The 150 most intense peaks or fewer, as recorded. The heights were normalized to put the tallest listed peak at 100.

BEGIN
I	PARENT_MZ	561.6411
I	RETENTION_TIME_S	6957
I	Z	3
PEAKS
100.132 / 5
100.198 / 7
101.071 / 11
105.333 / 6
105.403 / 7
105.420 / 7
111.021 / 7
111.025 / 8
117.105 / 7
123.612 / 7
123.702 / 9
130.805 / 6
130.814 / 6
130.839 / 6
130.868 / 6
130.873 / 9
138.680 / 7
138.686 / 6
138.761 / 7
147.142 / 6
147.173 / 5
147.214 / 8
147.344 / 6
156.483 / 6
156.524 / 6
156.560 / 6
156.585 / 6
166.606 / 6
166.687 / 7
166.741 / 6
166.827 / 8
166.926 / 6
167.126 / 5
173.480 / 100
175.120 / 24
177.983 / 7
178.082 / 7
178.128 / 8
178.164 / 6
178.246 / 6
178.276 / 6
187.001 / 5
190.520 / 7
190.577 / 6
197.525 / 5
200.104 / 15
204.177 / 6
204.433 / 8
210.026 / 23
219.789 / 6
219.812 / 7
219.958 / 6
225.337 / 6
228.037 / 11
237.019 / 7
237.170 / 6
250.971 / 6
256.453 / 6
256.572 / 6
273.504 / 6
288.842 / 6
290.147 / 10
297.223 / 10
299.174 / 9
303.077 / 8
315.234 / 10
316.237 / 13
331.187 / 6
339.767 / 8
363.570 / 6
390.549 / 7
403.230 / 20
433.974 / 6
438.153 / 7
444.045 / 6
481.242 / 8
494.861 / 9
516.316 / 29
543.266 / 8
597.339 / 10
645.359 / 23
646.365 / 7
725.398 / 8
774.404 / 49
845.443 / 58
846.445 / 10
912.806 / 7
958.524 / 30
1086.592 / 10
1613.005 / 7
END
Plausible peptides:
  GAALNAVQIAEELIDR (high)
Modifications: none
Formula: C72H123N21O25
Theoretical neutral mass: 1681.8999 Da
Share of listed intensity explained: 35%
Bonds covered: 10 of 15
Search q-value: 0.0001
Protein: Aspartate-semialdehyde dehydrogenase (asd, Q726Q8)
Protein positions: 321-336
Species: Nitratidesulfovibrio vulgaris
Stretches of unproven order: G1-A3, L4-V7
Peak identities: y1 = 175.120 | y2 = 290.147 | y3 = 403.230 | y4 = 516.316 | y5 = 645.359 | y6 = 774.404 | y7 = 845.443 | y8 = 958.524 | y9 = 1086.592 | b3 = 200.104 | b7 = 597.339 | b8 = 725.398 | b6-NH3 = 481.242 | a2 = 101.071 | internal ALN = 299.174 | y5 13C = 646.365 | y7 13C = 846.445

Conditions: This sample is of Nitratidesulfovibrio vulgaris str. Hildenborough origin. Recorded for this sample: strain: Hildenborough DSM 644; material: whole cell pellet; treatment: no sulfamethoxazole; dose: 0 µM; medium: hydrogen, acetate, sulfate; time: day 31, late stationary phase; extract: tryptic digest of crude extract. Peptides were produced with trypsin as the protease. Peptides were fragmented with HCD and the spectra were recorded on Orbitrap Fusion.